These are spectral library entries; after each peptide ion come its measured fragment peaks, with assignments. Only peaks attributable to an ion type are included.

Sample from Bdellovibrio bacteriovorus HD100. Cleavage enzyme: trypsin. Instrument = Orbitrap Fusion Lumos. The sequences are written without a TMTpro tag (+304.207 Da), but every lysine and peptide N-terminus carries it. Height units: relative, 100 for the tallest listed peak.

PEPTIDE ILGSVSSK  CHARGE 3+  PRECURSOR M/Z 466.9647
m=269.679;h=14 (y2++)
m=305.215;h=36 (whole tag)
m=390.305;h=28 (a1)
m=418.299;h=91 (b1)
m=451.320;h=93 (y1)
m=531.382;h=44 (b2)
m=538.351;h=74 (y2)
m=588.403;h=69 (b3)
m=625.383;h=100 (y3)
m=647.443;h=24 (a4)
m=657.425;h=78 (b4-H2O)
m=675.435;h=94 (b4)
Reliability: secure

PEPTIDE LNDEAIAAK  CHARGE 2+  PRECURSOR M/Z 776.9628
m=305.214;h=96 (whole tag)
m=451.319;h=77 (y1)
m=522.357;h=62 (y2)
m=593.394;h=100 (y3)
m=647.368;h=56 (b3)
m=847.448;h=94 (b5)
m=960.534;h=43 (b6)
Reliability: secure

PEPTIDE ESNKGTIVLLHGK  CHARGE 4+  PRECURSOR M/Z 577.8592
m=110.071;h=29 (imm. H)
m=213.160;h=2 (int IV)
m=223.155;h=2 (int LH-CO)
m=251.150;h=4 (int LH)
m=305.214;h=7 (whole tag)
m=323.203;h=61 (y3++)
m=379.745;h=7 (y4++)
m=434.256;h=7 (b1)
m=436.287;h=4 (y5++)
m=451.320;h=19 (y1)
m=508.341;h=100 (y2)
m=534.320;h=8 (b4++)
m=562.832;h=10 (b5++)
m=604.349;h=24 (b6-H2O++)
m=613.354;h=56 (b6++)
m=645.400;h=61 (y3)
m=669.897;h=77 (b7++)
m=719.430;h=87 (b8++)
m=758.484;h=15 (y4)
m=775.972;h=45 (b9++)
m=832.513;h=8 (b10++)
m=833.016;h=10 (b10++ isotope)
m=871.567;h=8 (y5)
Reliability: secure